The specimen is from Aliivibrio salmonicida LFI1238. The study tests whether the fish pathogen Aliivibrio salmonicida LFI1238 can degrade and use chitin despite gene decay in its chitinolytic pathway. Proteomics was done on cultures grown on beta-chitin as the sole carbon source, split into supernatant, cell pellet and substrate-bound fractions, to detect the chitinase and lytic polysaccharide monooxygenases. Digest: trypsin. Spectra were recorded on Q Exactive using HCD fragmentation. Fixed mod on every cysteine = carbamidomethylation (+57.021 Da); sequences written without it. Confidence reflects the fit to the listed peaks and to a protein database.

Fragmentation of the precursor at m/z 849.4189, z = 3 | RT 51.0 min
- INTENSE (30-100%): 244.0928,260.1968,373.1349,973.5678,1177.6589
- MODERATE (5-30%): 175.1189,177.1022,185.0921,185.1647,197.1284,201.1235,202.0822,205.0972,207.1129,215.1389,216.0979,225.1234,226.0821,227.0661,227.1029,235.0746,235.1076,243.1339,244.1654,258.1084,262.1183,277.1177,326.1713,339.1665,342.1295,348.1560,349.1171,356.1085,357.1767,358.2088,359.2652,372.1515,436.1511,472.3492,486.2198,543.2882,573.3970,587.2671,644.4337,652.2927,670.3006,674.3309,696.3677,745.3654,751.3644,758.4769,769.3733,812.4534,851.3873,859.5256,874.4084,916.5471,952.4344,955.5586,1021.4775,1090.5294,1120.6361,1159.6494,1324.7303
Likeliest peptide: DQELTTVM[Oxidation]SNSFGFGGTNATLVIK
Reliability: 0.99
Not ruled out: n/a
Modifications: oxidation on M8
Molecular formula: C110H176N28O39S
Calculated monoisotopic mass: 2545.2370 Da
Cleavages seen: 16 of 23
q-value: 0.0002
Taxon: Aliivibrio salmonicida
Precursor neutral mass: 2545.235 Da
Peak annotations:
260.20: y2
359.27: y3
472.35: y4
573.40: y5
644.43: y6
758.48: y7
859.53: y8
916.55: y9
973.57: y10
1120.64: y11
1177.66: y12
1324.73: y13
244.09: b2
373.13: b3
486.22: b4
587.27: b5
955.56: y10-H2O
1159.65: y12-H2O
226.08: b2-H2O
227.07: b2-NH3
356.11: b3-NH3
670.30: b6-H2O
769.37: b7-H2O
216.10: a2
177.10: int(FG-CO)
197.13: int(LT-H2O)
201.12: int(TV)
202.08: int(SN)
205.10: int(FG)
207.11: int(SF-CO)
215.14: int(LT)
225.12: int(EL-H2O)
235.07: int(M[Oxidation]S)
235.11: int(SF)
243.13: int(EL)
258.11: int(QE)
262.12: int(GFG)
348.16: int(TVM[Oxidation])
349.12: int(M[Oxidation]SN)
436.15: int(M[Oxidation]SNS)